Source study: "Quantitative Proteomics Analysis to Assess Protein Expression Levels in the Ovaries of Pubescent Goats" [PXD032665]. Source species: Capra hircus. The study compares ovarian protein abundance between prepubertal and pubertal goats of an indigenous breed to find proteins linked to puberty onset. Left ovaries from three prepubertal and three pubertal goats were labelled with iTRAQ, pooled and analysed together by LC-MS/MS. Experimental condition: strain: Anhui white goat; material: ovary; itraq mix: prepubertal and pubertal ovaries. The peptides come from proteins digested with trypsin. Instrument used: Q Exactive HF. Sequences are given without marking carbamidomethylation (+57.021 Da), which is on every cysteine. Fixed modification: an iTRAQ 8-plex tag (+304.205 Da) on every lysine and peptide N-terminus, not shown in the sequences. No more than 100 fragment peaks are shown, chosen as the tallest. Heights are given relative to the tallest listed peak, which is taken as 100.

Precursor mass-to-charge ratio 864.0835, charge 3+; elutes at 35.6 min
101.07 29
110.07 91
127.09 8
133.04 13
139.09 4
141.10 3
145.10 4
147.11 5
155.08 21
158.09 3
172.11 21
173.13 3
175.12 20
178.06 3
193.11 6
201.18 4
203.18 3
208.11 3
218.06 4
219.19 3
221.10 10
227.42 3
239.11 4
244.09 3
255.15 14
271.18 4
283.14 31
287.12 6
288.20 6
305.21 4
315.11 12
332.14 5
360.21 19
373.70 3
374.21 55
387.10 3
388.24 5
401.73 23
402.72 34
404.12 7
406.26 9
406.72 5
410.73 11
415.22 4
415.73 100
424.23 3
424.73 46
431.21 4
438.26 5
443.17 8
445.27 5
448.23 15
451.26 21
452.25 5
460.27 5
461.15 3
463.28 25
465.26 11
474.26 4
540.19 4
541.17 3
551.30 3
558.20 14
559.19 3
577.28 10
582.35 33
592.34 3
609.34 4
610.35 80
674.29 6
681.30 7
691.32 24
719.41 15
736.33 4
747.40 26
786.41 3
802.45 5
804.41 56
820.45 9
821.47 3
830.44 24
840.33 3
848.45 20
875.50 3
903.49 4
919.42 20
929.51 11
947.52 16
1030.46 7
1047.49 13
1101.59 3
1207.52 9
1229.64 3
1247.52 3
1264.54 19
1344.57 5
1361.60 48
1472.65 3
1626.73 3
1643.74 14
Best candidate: TGFHTVPGQPGCQDINECLR, probability 99%
PTMs: only the fixed ones
Elemental formula: C102[13C]7H172N33[15N]O35S2
Calculated monoisotopic mass: 2589.2371 Da
Error: -3.2 ppm
Protein's organism: Capra hircus
Order not fixed by the main ion series: P7-G8
Identified fragments:
m/z 175.12: y1
m/z 288.20: y2
m/z 448.23: y3
m/z 577.28: y4
m/z 691.32: y5
m/z 804.41: y6
m/z 919.42: y7
m/z 1047.49: y8
m/z 1207.52: y9
m/z 1264.54: y10
m/z 1361.60: y11
m/z 681.30: y11(2+)
m/z 1643.74: y14
m/z 406.26: b1
m/z 463.28: b2
m/z 610.35: b3
m/z 747.40: b4
m/z 374.21: b4(2+)
m/z 848.45: b5
m/z 424.73: b5(2+)
m/z 947.52: b6
m/z 474.26: b6(2+)
m/z 1101.59: b8
m/z 551.30: b8(2+)
m/z 1229.64: b9
m/z 158.09: y1-17
m/z 271.18: y2-17
m/z 431.21: y3-17
m/z 674.29: y5-17
m/z 1030.46: y8-17
m/z 1247.52: y10-17
m/z 1344.57: y11-17
m/z 1472.65: y12-17
m/z 736.33: y12-18(2+)
m/z 1626.73: y14-17
m/z 445.27: b2-18
m/z 592.34: b3-18
m/z 830.44: b5-18
m/z 415.73: b5-18(2+)
m/z 929.51: b6-18
m/z 465.26: b6-18(2+)
m/z 582.35: a3
m/z 719.41: a4
m/z 127.09: internal PG-28
m/z 155.08: internal PG
m/z 218.06: internal GC
m/z 221.10: internal HT-18
m/z 239.11: internal HT
m/z 244.09: internal QD
m/z 283.14: internal PGQ
m/z 315.11: internal PGC
m/z 404.12: internal CQD
m/z 443.17: internal QPGC
m/z 461.15: internal GCQD
m/z 558.20: internal PGCQD
m/z 101.07: Q immonium
m/z 110.07: H immonium
m/z 133.04: C(cam) immonium